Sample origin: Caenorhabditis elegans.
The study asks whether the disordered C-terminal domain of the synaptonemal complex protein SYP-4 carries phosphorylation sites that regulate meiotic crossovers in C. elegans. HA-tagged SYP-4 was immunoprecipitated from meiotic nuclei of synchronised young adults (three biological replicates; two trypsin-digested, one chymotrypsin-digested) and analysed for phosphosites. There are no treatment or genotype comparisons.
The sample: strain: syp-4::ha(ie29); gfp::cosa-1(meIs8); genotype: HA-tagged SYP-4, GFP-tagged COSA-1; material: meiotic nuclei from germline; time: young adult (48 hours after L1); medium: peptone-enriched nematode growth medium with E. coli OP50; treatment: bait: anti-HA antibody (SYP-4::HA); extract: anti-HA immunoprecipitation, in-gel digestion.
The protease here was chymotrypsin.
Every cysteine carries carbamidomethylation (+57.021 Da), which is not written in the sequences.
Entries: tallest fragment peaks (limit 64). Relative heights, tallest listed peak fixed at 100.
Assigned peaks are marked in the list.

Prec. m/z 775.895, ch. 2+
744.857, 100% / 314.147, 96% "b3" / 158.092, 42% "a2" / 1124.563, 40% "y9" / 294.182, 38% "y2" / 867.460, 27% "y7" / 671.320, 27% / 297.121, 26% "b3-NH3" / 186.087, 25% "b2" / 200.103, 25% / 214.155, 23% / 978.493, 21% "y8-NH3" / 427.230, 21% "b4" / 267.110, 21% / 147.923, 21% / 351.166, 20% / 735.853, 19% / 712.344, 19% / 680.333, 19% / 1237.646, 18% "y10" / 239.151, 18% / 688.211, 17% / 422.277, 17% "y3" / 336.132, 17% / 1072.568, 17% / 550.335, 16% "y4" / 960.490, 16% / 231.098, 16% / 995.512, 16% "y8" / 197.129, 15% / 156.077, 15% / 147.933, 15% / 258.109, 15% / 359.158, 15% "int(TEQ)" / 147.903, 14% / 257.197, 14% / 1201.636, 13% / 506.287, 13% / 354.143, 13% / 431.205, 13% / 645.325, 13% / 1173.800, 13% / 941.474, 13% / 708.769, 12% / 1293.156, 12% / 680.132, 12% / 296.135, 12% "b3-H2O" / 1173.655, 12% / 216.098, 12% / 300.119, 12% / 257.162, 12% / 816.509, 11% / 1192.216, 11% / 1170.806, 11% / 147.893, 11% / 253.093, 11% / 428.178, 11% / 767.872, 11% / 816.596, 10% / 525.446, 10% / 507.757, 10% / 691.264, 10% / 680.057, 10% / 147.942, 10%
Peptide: NAQLEQSTEQKKF
Reliability: firm, 99%
Other contenders: -
Elemental formula: C66H107N19O24
Theoretical neutral mass: 1549.7736 Da
Share of listed intensity explained: 35%
Cleavages seen: 8 of 12
Neutral mass: 1549.775 Da
Residues whose order the peaks leave open: N1-A2, S7-E9, K12-F13